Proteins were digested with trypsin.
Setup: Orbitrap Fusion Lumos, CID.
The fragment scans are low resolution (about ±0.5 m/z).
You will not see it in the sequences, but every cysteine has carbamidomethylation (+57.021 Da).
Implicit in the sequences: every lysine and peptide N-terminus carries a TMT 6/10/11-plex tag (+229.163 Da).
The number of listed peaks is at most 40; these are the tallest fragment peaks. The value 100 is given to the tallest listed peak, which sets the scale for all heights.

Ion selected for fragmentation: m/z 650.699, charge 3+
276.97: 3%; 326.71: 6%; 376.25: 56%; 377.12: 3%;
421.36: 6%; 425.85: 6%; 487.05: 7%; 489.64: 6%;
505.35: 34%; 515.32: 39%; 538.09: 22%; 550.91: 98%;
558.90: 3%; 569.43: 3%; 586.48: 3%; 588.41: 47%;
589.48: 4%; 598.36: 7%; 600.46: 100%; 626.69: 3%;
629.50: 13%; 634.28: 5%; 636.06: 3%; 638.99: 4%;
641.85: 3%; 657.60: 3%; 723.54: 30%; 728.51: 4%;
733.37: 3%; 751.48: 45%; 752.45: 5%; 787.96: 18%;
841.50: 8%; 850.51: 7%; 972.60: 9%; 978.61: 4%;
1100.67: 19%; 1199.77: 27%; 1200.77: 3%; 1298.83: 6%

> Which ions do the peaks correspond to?
376.25 = y1 +K, 505.35 = y2 +E, 326.71 = y3^2 +M(ox), 751.48 = y4 +V, 850.51 = y5 +V, 425.85 = y5^2, 978.61 = y7 +GA, 728.51 = b4, 841.50 = b5 +L, 972.60 = b6 +M, 487.05 = b6^2, 515.32 = b7^2 +G, 1100.67 = b8 +A, 550.91 = b8^2, 1199.77 = b9 +V, 1298.83 = b10 +V, 723.54 = b11^2 +M(ox), 787.96 = b12^2 +E, 733.37 = y4-18, 600.46 = b3 or b9^2, 377.12 = y1 M+1, 752.45 = y4 M+1, 1200.77 = b9 M+1

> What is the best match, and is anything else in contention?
{"LQEQLMGAVVM(ox)EK": "99%"}

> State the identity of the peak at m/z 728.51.
The m/z 728.51 peak is b4, meaning the first 4 residues (LQEQ), charge 1+.

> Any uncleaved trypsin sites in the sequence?
The peptide contains none.

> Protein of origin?
Vacuolar protein sorting-associated protein 4A (VPS4A, Q9UN37), residues 109 to 121.

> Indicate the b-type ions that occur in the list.
b4, b5, b6, b7, b8, b9, b10, b11 and b12.